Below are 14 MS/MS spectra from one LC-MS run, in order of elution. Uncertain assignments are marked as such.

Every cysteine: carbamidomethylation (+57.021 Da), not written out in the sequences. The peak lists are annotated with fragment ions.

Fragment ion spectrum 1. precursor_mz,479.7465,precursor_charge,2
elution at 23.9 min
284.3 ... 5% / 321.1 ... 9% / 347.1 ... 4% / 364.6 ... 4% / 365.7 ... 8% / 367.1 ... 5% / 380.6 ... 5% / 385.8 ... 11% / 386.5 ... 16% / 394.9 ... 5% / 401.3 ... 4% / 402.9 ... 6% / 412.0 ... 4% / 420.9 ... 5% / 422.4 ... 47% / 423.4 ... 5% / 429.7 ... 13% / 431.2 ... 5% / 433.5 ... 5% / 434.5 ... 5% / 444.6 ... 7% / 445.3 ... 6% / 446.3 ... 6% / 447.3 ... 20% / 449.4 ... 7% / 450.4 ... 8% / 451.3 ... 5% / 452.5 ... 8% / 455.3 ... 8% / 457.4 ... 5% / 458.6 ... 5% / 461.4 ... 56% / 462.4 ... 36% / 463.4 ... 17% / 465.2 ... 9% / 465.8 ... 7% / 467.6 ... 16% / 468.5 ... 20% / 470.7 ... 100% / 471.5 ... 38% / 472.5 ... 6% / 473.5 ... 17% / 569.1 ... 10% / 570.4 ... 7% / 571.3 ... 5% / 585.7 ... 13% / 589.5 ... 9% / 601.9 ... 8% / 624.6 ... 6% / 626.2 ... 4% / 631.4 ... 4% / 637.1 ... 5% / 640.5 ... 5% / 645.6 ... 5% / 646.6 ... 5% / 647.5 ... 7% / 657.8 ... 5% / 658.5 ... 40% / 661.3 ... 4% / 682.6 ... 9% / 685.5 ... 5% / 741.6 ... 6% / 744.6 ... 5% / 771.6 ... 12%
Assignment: no peptide assigned
Precursor neutral mass: 957.478 Da

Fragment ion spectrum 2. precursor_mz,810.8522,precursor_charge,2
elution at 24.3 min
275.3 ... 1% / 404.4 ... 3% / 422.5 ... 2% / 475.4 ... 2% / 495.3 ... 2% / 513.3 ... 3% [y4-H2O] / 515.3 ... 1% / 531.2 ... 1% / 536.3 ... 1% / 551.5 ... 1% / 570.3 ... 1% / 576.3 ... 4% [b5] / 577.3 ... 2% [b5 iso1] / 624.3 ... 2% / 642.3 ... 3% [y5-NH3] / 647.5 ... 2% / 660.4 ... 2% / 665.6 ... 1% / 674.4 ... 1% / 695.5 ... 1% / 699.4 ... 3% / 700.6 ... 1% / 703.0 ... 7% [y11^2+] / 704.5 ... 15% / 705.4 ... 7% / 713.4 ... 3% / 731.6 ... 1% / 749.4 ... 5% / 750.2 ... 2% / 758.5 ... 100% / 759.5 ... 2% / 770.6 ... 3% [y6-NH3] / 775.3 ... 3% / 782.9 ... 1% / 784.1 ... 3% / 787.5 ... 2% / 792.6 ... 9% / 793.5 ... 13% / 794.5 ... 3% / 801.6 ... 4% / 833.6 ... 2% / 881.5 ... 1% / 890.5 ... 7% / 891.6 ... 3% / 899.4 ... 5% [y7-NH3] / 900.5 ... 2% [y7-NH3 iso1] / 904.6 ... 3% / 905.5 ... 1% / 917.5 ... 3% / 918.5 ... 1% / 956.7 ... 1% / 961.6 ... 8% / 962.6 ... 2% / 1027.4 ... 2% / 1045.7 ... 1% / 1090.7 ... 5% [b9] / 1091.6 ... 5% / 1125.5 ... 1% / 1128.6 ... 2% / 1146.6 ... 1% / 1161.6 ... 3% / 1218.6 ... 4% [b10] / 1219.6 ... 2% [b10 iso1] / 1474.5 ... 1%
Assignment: TDTEEEEQQQQQK
Confidence: 0.90
Competing matches: n/a
Elemental formula: C63H101N19O31 | Precursor neutral mass: 1619.690 Da | Residues whose order the peaks leave open: T1-D2, T3-E5, E6-Q9, Q11-K13

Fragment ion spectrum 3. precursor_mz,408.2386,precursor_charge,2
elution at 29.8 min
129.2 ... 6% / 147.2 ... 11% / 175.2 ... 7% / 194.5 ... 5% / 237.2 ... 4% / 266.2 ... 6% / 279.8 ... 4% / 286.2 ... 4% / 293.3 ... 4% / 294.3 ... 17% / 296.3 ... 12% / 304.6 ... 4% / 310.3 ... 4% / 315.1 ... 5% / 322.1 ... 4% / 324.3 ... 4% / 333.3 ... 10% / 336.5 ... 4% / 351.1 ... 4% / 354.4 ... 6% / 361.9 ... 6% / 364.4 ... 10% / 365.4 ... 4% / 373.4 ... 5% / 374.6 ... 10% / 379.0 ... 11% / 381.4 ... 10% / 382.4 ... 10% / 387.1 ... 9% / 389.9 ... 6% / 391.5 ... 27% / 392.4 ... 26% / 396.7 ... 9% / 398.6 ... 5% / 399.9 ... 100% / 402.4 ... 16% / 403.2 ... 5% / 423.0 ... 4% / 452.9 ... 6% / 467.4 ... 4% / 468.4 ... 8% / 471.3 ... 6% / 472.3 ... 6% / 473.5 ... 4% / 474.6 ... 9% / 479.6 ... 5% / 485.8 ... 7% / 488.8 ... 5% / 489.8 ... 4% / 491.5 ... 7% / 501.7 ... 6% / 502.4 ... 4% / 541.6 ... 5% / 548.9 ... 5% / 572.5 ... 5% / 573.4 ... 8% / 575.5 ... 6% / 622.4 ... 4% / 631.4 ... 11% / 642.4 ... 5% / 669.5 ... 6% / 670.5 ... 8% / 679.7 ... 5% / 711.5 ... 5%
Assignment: no peptide assigned
Precursor neutral mass: 814.463 Da

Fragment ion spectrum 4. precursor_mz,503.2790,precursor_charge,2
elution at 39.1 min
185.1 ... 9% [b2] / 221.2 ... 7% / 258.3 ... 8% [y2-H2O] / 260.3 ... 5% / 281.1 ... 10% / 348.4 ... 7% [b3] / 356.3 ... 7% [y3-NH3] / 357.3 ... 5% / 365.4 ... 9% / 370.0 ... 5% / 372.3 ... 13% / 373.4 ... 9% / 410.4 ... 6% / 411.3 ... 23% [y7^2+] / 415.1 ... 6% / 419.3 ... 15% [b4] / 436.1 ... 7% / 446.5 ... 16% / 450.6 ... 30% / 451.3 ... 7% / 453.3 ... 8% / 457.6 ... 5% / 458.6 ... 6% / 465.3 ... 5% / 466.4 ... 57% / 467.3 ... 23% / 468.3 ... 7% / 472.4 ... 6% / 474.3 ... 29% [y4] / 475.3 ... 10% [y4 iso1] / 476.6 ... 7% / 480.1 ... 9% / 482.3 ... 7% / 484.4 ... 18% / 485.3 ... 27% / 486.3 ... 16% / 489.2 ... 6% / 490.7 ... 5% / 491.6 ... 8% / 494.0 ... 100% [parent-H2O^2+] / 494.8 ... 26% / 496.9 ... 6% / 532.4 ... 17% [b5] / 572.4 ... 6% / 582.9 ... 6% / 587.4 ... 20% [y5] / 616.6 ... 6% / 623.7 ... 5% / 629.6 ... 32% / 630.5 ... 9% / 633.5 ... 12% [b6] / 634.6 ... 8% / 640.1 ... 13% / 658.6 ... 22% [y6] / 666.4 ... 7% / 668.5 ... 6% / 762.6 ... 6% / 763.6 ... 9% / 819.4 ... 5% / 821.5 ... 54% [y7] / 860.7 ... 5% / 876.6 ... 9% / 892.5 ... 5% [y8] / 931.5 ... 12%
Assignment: LAYAITPEK
Confidence: 0.65
Competing matches: n/a
Precursor neutral mass: 1004.543 Da

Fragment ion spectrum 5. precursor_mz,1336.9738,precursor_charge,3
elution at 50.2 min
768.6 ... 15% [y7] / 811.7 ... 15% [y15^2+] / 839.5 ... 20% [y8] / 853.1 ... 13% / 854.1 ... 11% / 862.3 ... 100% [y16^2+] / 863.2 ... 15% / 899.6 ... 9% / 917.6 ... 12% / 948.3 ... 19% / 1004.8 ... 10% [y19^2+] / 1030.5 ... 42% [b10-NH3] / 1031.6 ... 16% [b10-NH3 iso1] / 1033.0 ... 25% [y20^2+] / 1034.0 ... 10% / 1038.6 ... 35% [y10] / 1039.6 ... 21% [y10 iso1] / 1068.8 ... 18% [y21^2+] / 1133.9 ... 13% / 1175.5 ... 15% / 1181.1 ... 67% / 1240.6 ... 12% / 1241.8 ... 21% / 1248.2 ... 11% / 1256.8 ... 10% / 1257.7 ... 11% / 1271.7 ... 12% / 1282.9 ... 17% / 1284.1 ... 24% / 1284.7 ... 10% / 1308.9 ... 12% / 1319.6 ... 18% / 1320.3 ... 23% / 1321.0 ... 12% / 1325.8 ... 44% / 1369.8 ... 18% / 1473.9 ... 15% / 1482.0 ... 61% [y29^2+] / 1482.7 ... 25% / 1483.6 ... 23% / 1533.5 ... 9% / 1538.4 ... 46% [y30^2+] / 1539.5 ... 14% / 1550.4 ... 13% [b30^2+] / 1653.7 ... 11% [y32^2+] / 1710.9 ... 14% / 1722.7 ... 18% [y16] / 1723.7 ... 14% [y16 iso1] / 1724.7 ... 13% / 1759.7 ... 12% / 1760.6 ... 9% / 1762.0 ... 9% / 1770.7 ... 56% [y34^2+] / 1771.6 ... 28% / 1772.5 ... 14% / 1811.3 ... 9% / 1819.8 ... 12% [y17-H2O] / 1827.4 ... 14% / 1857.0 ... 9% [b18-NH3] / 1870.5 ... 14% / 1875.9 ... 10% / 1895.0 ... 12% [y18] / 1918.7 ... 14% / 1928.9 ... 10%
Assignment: QAAAQPHTEIPEGITAEEAGIGDTPNQEDQAAGHVTQAR
Confidence: 0.90
Competing matches: n/a
Elemental formula: C166H262N52O64 | Precursor neutral mass: 4007.900 Da | Residues whose order the peaks leave open: Q1-Q5, P6-H7, T8-E9, P11-E18, G22-D23, P25-D29, G33-R39

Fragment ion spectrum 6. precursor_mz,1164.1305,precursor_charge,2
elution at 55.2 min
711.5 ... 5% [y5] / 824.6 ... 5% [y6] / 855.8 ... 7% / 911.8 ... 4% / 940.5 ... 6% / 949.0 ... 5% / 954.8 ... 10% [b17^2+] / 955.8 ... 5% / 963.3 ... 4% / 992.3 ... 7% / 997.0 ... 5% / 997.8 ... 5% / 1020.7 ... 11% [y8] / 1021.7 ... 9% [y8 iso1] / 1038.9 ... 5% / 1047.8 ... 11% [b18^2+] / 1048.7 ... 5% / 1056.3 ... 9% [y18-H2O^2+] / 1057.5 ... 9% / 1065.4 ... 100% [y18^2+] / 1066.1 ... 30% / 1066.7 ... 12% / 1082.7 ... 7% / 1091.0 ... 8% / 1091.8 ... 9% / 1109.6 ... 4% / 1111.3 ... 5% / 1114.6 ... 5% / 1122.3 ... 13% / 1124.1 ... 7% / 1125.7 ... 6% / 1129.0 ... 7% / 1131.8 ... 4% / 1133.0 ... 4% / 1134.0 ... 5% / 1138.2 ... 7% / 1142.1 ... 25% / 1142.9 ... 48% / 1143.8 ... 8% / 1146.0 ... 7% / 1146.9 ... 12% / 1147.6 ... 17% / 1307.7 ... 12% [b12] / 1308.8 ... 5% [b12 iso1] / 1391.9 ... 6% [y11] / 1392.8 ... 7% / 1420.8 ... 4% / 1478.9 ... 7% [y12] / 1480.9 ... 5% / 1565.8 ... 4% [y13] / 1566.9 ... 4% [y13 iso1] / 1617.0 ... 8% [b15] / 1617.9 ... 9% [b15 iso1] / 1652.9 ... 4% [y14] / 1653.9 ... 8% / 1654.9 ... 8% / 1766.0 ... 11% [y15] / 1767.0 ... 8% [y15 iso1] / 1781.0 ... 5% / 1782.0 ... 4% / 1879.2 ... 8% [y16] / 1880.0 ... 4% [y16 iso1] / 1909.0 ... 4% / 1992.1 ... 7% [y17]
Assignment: TPHLILSSSSQRPVIYQWSK
Confidence: 0.99
Competing matches: n/a
Elemental formula: C106H167N29O30 | Precursor neutral mass: 2326.246 Da | Residues whose order the peaks leave open: T1-P2, S10-R12, P13-V14, Y16-Q17, S19-K20

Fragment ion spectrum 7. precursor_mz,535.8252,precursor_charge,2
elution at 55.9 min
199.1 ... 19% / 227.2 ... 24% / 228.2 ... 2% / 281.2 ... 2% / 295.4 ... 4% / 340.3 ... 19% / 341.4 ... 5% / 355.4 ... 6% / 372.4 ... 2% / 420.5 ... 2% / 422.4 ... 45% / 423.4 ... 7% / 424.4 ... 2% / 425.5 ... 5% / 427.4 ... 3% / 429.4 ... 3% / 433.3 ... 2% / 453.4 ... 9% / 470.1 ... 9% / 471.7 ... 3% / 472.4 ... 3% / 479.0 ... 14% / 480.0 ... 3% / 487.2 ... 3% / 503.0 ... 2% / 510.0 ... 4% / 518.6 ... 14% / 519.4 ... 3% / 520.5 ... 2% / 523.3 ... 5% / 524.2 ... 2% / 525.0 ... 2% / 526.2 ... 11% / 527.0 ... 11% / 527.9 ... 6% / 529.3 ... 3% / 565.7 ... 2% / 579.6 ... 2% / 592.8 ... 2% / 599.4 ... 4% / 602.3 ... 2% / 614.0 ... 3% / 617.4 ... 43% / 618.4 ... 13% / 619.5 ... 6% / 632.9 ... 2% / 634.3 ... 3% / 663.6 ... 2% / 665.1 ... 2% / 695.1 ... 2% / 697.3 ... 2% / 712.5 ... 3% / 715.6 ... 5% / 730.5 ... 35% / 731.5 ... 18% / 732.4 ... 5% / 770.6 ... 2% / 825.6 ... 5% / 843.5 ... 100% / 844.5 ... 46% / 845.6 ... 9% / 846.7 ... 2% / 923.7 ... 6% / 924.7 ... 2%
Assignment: unassigned
Precursor neutral mass: 1069.636 Da

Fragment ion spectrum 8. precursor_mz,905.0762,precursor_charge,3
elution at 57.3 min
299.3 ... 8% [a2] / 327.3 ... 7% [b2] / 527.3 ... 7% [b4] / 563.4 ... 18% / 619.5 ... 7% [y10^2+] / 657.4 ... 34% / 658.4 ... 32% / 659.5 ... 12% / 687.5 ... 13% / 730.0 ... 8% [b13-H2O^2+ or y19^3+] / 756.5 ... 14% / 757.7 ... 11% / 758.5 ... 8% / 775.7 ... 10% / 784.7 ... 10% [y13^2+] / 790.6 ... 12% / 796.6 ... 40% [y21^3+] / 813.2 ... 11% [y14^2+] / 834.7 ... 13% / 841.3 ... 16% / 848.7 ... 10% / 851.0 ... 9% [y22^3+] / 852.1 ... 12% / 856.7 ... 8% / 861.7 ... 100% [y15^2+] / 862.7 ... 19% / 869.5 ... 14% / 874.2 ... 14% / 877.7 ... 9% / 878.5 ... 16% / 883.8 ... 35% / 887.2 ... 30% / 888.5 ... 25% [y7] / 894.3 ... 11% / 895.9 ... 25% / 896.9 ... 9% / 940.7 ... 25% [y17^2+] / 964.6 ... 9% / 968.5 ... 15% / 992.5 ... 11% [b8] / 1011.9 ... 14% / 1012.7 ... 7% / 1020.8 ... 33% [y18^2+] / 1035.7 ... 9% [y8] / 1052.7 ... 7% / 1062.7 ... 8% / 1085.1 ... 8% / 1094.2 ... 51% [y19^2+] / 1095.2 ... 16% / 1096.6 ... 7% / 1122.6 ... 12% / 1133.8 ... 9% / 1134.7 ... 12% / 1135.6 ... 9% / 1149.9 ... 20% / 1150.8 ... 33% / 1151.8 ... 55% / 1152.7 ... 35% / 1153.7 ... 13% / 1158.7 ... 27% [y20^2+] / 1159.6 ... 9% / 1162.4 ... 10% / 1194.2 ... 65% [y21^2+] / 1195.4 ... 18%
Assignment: YYAEM(+15.99)CASPGQSDTTFLEEELKK
Confidence: 0.99
Competing matches: n/a
Elemental formula: C117H177N27O43S2 | Precursor neutral mass: 2712.207 Da | Residues whose order the peaks leave open: A7-S8, Q11-D13, L17-K23

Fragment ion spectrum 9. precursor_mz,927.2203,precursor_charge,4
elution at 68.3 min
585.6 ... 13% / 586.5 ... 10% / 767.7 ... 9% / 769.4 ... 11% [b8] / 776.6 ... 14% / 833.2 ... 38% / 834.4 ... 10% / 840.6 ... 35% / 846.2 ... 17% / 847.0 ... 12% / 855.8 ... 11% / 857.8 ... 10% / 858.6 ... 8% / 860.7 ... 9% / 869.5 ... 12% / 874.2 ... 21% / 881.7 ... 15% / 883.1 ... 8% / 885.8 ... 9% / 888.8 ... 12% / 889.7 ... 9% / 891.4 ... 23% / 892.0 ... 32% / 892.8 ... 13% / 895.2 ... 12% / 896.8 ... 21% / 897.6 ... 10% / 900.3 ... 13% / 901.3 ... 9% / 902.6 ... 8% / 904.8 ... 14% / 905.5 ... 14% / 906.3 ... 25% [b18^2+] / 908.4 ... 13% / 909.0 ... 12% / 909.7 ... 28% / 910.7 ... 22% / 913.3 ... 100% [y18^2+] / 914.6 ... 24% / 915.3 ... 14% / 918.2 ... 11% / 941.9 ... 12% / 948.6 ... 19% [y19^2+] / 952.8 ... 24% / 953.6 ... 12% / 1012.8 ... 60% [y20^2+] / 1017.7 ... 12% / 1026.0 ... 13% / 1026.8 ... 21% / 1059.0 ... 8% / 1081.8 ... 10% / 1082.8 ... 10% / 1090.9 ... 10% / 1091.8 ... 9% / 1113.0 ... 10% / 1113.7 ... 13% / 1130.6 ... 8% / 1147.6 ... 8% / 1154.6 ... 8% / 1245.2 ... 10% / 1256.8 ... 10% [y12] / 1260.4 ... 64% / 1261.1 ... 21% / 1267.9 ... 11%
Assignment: TTAGTYSSPPPASYSTLQAPALSVTGPITANSEQIAR
Confidence: 0.60
Competing matches: n/a
Precursor neutral mass: 3704.852 Da

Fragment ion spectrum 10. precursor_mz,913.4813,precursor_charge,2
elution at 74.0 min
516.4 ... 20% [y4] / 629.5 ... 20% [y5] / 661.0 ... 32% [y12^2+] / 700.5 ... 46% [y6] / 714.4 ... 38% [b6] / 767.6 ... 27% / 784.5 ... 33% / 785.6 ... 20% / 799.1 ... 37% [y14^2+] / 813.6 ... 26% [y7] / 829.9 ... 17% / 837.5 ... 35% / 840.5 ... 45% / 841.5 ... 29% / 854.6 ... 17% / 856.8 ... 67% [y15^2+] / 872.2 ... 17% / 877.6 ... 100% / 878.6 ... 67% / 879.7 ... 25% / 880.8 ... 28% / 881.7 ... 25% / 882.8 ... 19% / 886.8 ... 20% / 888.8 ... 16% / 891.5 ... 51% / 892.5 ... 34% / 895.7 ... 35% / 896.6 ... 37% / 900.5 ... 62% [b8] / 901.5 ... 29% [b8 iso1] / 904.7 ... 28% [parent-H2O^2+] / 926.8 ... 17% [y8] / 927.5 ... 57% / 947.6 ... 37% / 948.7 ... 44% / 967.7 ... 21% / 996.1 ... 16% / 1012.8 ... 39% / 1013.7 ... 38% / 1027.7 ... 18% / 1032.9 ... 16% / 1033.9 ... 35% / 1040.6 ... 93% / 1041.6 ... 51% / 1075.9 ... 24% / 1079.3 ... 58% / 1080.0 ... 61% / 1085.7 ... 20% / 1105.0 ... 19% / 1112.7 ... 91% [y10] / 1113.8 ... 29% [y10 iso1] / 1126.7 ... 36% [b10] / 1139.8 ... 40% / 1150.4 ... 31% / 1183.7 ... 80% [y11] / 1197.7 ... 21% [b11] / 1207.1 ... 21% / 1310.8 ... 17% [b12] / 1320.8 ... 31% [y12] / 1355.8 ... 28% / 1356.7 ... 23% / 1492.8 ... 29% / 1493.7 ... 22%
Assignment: NDLYHAGELLALLNNR
Confidence: 0.99
Competing matches: n/a
Elemental formula: C80H128N24O25 | Precursor neutral mass: 1824.948 Da | Residues whose order the peaks leave open: L3-Y4, G7-E8, L13-R16

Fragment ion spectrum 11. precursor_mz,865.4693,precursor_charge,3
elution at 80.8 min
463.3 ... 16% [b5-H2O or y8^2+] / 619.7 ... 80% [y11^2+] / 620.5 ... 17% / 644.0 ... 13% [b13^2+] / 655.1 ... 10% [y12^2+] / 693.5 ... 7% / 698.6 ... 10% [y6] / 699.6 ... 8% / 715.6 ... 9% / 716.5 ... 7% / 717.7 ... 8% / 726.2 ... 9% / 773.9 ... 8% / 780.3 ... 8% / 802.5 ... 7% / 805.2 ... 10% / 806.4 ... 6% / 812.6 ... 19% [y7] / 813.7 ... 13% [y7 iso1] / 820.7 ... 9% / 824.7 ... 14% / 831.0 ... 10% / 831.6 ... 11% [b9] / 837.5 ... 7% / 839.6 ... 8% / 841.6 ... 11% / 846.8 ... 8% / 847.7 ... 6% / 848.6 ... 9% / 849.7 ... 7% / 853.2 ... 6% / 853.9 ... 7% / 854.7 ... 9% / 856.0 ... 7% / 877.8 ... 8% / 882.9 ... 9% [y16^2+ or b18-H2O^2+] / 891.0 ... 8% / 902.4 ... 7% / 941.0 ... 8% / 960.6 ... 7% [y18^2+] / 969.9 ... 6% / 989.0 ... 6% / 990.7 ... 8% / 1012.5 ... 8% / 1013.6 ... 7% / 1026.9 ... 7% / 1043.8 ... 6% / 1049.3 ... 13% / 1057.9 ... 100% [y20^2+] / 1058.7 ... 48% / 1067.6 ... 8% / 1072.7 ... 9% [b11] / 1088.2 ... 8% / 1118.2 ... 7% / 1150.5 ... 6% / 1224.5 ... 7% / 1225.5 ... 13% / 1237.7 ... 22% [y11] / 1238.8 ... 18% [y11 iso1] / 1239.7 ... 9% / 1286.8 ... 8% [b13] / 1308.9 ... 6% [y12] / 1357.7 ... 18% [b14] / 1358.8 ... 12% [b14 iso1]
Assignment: (-17.03)-QQGPSPPGVQLDVAPQSLNPEVLLK
Confidence: 0.90
Competing matches: n/a
Elemental formula: C116H188N30O37 | Precursor neutral mass: 2593.386 Da | Residues whose order the peaks leave open: Q1-S5, G8-V9, Q10-L11, D12-V13, P15-L18, P20-K25

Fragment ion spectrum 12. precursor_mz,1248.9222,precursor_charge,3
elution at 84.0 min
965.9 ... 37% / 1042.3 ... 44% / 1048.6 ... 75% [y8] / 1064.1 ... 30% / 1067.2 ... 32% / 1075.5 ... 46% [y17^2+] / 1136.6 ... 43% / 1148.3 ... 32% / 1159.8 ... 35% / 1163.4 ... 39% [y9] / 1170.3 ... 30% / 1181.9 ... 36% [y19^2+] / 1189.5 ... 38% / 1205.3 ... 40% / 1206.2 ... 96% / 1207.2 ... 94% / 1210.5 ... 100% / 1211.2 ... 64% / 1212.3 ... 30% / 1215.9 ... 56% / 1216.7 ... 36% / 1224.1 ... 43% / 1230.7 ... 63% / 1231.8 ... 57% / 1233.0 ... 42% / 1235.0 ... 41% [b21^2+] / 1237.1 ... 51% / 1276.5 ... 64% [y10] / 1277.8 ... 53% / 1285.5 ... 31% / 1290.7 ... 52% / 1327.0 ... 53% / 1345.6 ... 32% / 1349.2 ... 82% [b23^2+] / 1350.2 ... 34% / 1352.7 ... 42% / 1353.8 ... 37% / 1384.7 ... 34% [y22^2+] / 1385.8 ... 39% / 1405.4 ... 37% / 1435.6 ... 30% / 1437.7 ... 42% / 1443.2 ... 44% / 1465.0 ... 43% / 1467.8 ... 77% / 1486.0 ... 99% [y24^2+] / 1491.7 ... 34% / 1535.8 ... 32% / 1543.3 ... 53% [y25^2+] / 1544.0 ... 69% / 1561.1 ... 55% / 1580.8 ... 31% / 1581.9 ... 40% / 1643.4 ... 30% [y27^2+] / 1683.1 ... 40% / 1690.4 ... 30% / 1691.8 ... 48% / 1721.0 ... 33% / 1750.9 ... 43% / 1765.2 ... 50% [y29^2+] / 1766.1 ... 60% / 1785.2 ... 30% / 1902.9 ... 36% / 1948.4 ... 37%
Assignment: SKDEEADSDNYEVLFNLEELKLDQPFIDCIR
Confidence: 0.90
Competing matches: n/a
Elemental formula: C163H250N40O59S | Precursor neutral mass: 3743.745 Da | Residues whose order the peaks leave open: S1-K2, D3-E4, E5-A6, S8-D9, N10-E12, V13-L14, F15-K21, Q24-R31

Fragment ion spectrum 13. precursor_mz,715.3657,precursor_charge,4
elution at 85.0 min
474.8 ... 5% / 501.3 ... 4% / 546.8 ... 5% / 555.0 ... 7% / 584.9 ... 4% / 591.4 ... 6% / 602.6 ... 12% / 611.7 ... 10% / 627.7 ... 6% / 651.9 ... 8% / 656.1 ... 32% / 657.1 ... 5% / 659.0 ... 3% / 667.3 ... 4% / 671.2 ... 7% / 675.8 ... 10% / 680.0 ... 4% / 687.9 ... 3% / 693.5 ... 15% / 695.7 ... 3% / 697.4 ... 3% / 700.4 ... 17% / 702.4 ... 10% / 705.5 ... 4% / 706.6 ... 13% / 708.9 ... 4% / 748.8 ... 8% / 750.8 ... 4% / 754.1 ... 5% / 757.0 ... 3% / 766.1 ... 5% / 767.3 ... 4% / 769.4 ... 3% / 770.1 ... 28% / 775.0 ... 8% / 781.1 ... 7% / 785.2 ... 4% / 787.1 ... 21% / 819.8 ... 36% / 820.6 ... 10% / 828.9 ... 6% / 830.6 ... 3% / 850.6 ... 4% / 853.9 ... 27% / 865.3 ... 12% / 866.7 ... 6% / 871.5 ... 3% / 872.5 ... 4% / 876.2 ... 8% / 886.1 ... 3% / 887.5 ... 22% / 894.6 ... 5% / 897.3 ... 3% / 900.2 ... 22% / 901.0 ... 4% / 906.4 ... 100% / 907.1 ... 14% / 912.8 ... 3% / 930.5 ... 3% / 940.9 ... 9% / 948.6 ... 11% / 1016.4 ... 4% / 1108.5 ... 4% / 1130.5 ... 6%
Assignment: unassigned
Precursor neutral mass: 2857.434 Da

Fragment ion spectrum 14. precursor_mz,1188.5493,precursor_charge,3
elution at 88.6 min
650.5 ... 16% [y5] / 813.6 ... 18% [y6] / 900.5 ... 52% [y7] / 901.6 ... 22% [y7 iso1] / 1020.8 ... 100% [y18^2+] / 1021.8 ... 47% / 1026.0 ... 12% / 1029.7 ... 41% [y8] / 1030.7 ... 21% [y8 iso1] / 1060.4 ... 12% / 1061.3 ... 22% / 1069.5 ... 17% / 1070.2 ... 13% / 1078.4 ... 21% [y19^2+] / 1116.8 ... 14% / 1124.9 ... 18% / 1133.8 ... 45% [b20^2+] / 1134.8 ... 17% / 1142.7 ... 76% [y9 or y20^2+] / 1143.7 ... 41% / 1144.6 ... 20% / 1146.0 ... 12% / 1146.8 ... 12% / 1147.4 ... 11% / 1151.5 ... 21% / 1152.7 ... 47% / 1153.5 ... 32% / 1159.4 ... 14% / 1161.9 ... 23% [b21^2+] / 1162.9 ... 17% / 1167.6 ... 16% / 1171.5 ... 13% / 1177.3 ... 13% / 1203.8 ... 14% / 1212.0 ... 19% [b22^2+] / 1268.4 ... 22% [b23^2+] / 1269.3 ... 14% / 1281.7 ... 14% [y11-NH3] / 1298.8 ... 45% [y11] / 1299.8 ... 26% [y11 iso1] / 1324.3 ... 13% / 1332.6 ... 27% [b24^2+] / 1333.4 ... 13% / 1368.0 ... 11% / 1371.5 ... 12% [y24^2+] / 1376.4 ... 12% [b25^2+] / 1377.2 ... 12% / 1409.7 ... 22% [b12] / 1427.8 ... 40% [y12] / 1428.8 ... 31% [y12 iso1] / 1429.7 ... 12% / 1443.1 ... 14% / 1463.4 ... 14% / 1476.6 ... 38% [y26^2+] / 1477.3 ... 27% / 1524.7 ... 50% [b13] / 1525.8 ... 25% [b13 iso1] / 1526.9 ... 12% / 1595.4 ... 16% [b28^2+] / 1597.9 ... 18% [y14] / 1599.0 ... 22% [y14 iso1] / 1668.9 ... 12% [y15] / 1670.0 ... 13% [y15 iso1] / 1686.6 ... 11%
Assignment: ISHQFPLNNNDEDPNCAGIEGVLESYFQSLR
Confidence: 0.99
Competing matches: n/a
Elemental formula: C154H231N43O53S | Precursor neutral mass: 3562.626 Da | Residues whose order the peaks leave open: I1-F5, P6-L7, N8-E12, P14-C16, G18-I19, F27-Q28, S29-R31

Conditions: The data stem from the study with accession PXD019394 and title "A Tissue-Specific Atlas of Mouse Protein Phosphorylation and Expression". The sample originates from Mus musculus. Experimental condition: run type: fraction series; material: brain; extract: whole proteome, in-gel tryptic digest; fraction: 7. The digestion used trypsin. Fragment spectra were generated by CID and measured on LTQ Orbitrap. The fragment scans are low resolution (about ±0.5 m/z).